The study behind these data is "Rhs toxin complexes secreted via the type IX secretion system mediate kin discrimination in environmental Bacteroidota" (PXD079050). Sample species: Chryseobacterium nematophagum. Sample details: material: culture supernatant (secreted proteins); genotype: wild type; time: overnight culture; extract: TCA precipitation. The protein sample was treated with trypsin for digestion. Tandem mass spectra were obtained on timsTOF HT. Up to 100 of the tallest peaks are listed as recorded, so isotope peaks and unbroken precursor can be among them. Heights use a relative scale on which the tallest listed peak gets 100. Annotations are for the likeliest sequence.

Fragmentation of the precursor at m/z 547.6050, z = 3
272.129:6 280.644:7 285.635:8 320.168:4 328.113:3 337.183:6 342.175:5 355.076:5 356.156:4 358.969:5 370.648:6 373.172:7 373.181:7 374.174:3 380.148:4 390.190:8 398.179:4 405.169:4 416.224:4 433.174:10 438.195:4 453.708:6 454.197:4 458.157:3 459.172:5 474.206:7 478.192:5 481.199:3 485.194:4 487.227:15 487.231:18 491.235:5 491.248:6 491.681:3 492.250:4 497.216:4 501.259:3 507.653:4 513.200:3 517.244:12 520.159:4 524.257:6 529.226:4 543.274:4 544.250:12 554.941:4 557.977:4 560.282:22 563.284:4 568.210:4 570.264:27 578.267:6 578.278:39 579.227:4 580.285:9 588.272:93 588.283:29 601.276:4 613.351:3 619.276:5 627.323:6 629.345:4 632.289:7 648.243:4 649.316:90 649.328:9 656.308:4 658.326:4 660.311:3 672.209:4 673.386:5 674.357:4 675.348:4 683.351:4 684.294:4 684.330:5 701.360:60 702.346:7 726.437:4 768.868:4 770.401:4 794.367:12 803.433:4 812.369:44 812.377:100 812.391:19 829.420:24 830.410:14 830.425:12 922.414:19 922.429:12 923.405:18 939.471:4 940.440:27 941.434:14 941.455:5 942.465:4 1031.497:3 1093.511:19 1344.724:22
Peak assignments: 285.635 b5-H2O++; 342.175 b6-H2O++; 356.156 b3-NH3; 373.172 y3-NH3; 373.181 b3; 374.174 y3-NH3 isotope; 398.179 y7-NH3++; 487.227 b4; 491.248 y4; 492.250 y4 isotope; 560.282 a5; 570.264 b5-H2O; 578.278 y5; 588.272 b5; 632.289 y6-NH3; 649.316 y6; 683.351 b6-H2O; 684.330 b6-NH3; 701.360 b6; 794.367 y7-H2O; 812.377 y7; 812.391 b7-NH3; 829.420 b7; 830.425 b7 isotope; 922.429 y8-H2O; 923.405 y8-NH3; 940.440 y8
Candidate: RSENTLQYASTNEK
P(correct): 99%
Modifications: none | Formula: C67H109N21O27 | Error: +7.9 ppm | Matched intensity: 56% | Bond coverage: 8 of 13 | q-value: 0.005 | Source protein: DUF4377 domain-containing protein (D1632_09285, A0A3M7LDV6) | Location: 27-40 | Taxon: Chryseobacterium nematophagum | Precursor neutral mass: 1639.793 Da | Peptide ends: one end was not made by the enzyme | Order not fixed by the main ion series: R1-E3, T11-K14